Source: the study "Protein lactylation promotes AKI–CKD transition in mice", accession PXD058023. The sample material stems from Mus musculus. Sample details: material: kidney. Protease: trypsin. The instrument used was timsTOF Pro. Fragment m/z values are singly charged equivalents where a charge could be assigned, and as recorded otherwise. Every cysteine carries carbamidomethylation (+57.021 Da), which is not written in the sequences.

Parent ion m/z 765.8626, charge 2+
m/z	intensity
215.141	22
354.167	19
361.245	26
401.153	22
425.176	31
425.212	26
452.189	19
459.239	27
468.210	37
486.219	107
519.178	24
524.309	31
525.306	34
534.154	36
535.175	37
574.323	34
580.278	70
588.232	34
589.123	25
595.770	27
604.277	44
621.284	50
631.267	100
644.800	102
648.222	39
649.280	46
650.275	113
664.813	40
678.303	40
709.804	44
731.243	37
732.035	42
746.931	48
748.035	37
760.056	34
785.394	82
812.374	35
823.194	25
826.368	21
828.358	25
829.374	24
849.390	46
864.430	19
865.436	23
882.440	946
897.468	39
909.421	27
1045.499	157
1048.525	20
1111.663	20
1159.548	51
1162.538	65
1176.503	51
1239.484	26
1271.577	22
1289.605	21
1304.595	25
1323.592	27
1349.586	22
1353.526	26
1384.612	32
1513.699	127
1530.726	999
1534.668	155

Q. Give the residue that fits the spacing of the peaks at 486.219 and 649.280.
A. Gap of 163.061 observed, consistent with residue mass 163.063 for tyrosine (Y).

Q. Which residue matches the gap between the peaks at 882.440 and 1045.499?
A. Gap 163.059: tyrosine (Y), residue mass 163.063.

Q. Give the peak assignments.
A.
361.245 → y2 +K(+86.04)K
524.309 → y3 +Y
785.394 → y5 +TC
882.440 → y6 +P
1045.499 → y7 +Y
1159.548 → y8 +N
580.278 → y8++
644.800 → y9++ +E
486.219 → b4
649.280 → b5 +Y
1384.612 → b10
864.430 → y6-H2O
354.167 → b3-H2O
468.210 → b4-H2O
631.267 → b5-H2O
829.374 → b7-H2O
215.141 → a2
621.284 → a5
1530.726 → prec

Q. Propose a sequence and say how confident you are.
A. EIENYPTCYK(+86.04)K [85%]; or something unlisted [15%]

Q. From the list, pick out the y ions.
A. y2, y3, y5, y6, y7, y8 and y9.

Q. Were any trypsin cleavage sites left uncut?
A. It has none.

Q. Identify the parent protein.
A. Gamma-soluble NSF attachment protein (Napg, Q9CWZ7), residues 186 to 196.